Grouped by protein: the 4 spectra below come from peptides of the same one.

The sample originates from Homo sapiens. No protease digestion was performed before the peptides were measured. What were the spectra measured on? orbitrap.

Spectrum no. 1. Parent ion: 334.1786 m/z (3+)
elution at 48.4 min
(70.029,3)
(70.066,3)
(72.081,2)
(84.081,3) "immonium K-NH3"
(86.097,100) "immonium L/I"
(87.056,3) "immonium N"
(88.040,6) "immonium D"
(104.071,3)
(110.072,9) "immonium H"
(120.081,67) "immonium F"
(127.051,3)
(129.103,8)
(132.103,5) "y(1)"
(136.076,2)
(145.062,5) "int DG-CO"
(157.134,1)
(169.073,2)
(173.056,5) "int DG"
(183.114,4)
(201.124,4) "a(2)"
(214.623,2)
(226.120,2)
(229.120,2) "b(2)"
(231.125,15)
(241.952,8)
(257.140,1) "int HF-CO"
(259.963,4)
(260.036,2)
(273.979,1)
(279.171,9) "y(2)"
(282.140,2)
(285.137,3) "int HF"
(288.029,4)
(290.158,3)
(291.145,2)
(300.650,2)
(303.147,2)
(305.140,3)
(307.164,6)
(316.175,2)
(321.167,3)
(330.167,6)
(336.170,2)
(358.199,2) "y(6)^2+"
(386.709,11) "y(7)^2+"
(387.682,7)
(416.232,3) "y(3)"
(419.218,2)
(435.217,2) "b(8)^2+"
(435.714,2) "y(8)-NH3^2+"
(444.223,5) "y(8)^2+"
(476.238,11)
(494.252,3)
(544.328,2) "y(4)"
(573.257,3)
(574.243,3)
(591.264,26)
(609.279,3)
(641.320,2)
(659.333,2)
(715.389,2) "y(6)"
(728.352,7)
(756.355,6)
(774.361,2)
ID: LDGGNKHFL - very high, 99%

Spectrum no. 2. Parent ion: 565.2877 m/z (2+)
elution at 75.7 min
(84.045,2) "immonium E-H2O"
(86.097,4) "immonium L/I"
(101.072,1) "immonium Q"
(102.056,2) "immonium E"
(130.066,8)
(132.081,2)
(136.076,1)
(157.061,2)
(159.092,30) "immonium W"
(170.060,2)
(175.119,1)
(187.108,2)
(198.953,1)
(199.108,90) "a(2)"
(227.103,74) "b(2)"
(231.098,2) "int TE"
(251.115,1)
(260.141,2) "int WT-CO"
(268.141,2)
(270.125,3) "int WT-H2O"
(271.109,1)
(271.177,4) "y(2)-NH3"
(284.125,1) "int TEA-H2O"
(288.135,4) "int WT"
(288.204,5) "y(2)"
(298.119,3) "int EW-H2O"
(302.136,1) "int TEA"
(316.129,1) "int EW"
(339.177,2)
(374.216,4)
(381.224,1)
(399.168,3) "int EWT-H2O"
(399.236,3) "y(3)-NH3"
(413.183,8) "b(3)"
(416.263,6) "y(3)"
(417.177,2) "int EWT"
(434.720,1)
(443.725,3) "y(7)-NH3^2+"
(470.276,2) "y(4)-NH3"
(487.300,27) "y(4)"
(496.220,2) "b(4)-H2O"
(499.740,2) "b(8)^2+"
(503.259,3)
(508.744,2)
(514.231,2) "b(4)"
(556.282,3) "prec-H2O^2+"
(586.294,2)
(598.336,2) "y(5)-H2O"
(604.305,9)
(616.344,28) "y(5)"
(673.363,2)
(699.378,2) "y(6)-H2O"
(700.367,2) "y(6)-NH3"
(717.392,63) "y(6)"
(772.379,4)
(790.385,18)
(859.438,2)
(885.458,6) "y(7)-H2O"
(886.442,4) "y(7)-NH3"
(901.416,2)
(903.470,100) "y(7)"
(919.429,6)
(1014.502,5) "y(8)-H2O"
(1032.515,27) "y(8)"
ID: PEWTEAQRL - very high, 99%

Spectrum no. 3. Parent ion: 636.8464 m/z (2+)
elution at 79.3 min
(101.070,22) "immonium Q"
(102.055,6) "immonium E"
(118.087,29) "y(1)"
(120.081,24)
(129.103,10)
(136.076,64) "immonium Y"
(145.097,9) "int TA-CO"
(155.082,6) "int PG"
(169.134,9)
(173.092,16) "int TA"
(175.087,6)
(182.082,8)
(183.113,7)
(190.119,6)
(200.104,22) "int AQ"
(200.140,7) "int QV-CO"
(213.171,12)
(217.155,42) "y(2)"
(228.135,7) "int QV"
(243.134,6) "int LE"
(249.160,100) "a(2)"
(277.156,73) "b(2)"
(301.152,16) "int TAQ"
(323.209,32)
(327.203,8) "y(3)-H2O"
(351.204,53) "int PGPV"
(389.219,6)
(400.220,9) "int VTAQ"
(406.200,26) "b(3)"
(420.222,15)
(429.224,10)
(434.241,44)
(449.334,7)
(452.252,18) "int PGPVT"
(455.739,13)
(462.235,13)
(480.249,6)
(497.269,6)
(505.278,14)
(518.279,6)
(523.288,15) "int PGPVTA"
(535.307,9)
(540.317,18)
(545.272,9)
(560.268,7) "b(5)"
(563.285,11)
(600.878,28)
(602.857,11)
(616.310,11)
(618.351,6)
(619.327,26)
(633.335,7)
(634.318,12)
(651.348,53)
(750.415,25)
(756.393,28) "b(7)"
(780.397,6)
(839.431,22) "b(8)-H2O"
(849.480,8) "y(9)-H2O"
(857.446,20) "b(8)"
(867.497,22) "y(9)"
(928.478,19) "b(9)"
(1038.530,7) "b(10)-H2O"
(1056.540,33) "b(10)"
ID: YLEPGPVTAQVV - very high, 99%

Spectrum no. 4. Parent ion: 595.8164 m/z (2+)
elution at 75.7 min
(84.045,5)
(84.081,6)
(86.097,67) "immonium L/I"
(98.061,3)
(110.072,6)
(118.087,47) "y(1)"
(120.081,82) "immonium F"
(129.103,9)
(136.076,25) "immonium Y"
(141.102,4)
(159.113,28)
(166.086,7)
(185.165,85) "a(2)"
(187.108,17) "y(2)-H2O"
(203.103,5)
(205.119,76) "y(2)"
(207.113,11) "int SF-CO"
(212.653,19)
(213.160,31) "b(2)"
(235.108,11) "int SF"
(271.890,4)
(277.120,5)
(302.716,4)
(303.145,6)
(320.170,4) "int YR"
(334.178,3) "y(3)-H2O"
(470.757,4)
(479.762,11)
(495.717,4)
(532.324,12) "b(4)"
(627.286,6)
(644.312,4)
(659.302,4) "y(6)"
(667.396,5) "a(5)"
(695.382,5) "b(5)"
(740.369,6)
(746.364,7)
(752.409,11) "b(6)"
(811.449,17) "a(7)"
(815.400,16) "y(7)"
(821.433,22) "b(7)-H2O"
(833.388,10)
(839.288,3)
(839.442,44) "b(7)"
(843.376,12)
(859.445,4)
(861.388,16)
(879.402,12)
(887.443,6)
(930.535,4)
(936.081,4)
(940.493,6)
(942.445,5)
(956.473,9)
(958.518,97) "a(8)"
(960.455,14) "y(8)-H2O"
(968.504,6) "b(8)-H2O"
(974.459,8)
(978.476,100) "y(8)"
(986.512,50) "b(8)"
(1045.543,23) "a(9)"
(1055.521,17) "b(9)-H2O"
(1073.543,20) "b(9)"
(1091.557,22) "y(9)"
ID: VLYRYGSFSV - very high, 99%

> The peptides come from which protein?
Melanocyte protein PMEL (PMEL, P40967).

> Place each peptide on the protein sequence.
PEWTEAQRL (50-58), LDGGNKHFL (225-233), YLEPGPVTAQVV (280-291), VLYRYGSFSV (476-485).

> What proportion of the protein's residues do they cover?
Out of 661 residues, 40; that is 6%.